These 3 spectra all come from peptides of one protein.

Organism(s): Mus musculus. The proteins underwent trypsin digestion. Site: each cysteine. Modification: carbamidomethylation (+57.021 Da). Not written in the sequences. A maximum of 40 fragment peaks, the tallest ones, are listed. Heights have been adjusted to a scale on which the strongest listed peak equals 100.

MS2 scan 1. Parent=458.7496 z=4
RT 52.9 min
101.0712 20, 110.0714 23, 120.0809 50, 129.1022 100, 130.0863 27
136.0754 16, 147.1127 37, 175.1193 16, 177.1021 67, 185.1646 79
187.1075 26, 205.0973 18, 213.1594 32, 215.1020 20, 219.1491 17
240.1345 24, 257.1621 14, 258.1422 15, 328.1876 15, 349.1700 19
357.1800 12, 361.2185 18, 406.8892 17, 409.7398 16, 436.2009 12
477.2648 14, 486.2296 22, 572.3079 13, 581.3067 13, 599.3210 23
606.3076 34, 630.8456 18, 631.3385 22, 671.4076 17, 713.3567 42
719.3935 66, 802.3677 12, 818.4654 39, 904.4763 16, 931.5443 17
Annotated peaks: 147.1127 -> y1, 477.2648 -> y4, 606.3076 -> y5, 719.3935 -> y6, 818.4654 -> y7, 409.7398 -> y7++, 931.5443 -> y8, 257.1621 -> b2, 802.3677 -> b7, 129.1022 -> y1-H2O, 130.0863 -> y1-NH3, 240.1345 -> b2-NH3, 120.0809 -> b2-H2O++, 328.1876 -> int. DVL, 101.0712 -> imm. Q
Top hit: KQSQSQDVLVLEDSKK (confidence 99%)

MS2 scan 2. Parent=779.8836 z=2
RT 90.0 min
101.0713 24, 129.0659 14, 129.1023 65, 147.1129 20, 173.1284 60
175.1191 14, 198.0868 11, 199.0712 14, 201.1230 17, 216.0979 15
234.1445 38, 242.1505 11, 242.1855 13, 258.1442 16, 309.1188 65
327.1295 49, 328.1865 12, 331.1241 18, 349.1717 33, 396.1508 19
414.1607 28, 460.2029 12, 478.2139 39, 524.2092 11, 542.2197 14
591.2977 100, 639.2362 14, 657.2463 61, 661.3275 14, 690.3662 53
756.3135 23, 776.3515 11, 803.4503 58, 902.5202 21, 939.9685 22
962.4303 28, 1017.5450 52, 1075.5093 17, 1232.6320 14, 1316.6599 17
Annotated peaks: 147.1129 -> y1, 234.1445 -> y2, 349.1717 -> y3, 478.2139 -> y4, 591.2977 -> y5, 690.3662 -> y6, 803.4503 -> y7, 902.5202 -> y8, 1017.5450 -> y9, 1232.6320 -> y11, 199.0712 -> b2, 327.1295 -> b3, 414.1607 -> b4, 542.2197 -> b5, 657.2463 -> b6, 756.3135 -> b7, 129.1023 -> y1-H2O, 460.2029 -> y4-H2O, 309.1188 -> b3-H2O, 396.1508 -> b4-H2O, 524.2092 -> b5-H2O, 639.2362 -> b6-H2O, 198.0868 -> int. SQ-H2O, 216.0979 -> int. SQ, 328.1865 -> int. DVL, 331.1241 -> int. SQD, 101.0713 -> imm. Q
Top hit: [Gln->pyro-Glu]-QSQSQDVLVLEDSK (confidence 99%)

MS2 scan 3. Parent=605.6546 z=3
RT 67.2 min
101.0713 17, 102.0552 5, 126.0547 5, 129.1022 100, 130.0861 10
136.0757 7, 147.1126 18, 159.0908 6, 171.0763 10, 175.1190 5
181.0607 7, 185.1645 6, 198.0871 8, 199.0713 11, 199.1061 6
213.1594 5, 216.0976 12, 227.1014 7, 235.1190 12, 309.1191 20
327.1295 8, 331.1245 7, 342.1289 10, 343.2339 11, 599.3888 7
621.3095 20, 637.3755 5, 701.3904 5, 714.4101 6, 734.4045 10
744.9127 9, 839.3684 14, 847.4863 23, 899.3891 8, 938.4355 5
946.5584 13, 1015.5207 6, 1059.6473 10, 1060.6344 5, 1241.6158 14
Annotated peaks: 147.1126 -> y1, 734.4045 -> y6, 847.4863 -> y7, 946.5584 -> y8, 1059.6473 -> y9, 637.3755 -> y11++, 701.3904 -> y12++, 744.9127 -> y13++, 199.0713 -> b2, 327.1295 -> b3, 129.1022 -> y1-H2O, 130.0861 -> y1-NH3, 181.0607 -> b2-H2O, 309.1191 -> b3-H2O, 171.0763 -> a2, 331.1245 -> int. SQD, 101.0713 -> imm. Q, 102.0552 -> imm. E
Top hit: [Gln->pyro-Glu]-QSQSQDVLVLEDSKKK (confidence 99%)

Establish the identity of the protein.
ATP-binding cassette sub-family C member 2 (Abcc2, Q8VI47).